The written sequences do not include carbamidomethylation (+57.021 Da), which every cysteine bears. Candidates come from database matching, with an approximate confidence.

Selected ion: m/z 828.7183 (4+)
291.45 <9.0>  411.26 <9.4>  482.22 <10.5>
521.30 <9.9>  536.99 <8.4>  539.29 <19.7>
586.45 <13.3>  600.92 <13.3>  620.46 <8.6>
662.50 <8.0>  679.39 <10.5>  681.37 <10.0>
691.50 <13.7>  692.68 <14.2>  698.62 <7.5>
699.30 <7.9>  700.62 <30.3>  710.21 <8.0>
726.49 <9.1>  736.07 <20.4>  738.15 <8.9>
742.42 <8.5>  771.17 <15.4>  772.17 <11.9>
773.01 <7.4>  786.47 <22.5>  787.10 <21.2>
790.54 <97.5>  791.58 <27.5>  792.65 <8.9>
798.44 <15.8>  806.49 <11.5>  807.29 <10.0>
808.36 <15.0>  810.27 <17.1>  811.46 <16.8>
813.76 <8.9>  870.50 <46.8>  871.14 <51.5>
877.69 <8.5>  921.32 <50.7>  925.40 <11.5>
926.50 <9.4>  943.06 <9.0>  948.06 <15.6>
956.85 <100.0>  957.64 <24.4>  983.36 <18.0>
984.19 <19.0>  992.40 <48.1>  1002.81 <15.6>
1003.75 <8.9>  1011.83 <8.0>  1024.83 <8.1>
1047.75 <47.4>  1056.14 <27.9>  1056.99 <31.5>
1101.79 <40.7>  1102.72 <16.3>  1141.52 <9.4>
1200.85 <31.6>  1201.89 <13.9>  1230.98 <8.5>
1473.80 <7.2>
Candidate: LPPNVVAVPDVVQAATGADILVFVVPHQFIGK at M+1
Conf.: 0.90
Backbone bonds with an ion: 14 of 31; From protein: Glycerol-3-phosphate dehydrogenase [NAD(+)], cytoplasmic (Gpd1, O35077); Location: 69-100; Taxon: Rattus norvegicus; Precursor neutral mass: 3310.844 Da (M+1 peak)
Peak labels:
291.45 <9.0>(unknown)  411.26 <9.4>(unknown)  482.22 <10.5>(unknown)
521.30 <9.9>(b(5))  536.99 <8.4>(unknown)  539.29 <19.7>(unknown)
586.45 <13.3>(y(10)^2)  600.92 <13.3>(unknown)  620.46 <8.6>(b(6))
662.50 <8.0>(unknown)  679.39 <10.5>(unknown)  681.37 <10.0>(unknown)
691.50 <13.7>(b(7))  692.68 <14.2>(y(12)^2)  698.62 <7.5>(y(20)-18^3)
699.30 <7.9>(unknown)  700.62 <30.3>(b(14)^2)  710.21 <8.0>(unknown)
726.49 <9.1>(unknown)  736.07 <20.4>(unknown)  738.15 <8.9>(unknown)
742.42 <8.5>(unknown)  771.17 <15.4>(unknown)  772.17 <11.9>(unknown)
773.01 <7.4>(unknown)  786.47 <22.5>(b(16)^2)  787.10 <21.2>(unknown)
790.54 <97.5>(b(8))  791.58 <27.5>(b(8) M+1)  792.65 <8.9>(unknown)
798.44 <15.8>(unknown)  806.49 <11.5>(unknown)  807.29 <10.0>(unknown)
808.36 <15.0>(unknown)  810.27 <17.1>(unknown)  811.46 <16.8>(unknown)
813.76 <8.9>(unknown)  870.50 <46.8>(y(16)^2)  871.14 <51.5>(unknown)
877.69 <8.5>(unknown)  921.32 <50.7>(y(17)^2)  925.40 <11.5>(unknown)
926.50 <9.4>(unknown)  943.06 <9.0>(unknown)  948.06 <15.6>(unknown)
956.85 <100.0>(y(18)^2)  957.64 <24.4>(unknown)  983.36 <18.0>(y(19)-18^2)
984.19 <19.0>(unknown)  992.40 <48.1>(y(19)^2)  1002.81 <15.6>(b(10))
1003.75 <8.9>(b(10) M+1)  1011.83 <8.0>(unknown)  1024.83 <8.1>(y(9))
1047.75 <47.4>(unknown)  1056.14 <27.9>(y(20)^2)  1056.99 <31.5>(unknown)
1101.79 <40.7>(b(11))  1102.72 <16.3>(b(11) M+1)  1141.52 <9.4>(unknown)
1200.85 <31.6>(b(12))  1201.89 <13.9>(b(12) M+1)  1230.98 <8.5>(unknown)
1473.80 <7.2>(unknown)

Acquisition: Sample species: Rattus norvegicus. The sample: strain: Brown Norway; material: retina. Digested with trypsin. Instrument for these spectra: LTQ Orbitrap Velos. Expect fragment mass errors of up to 0.5 m/z.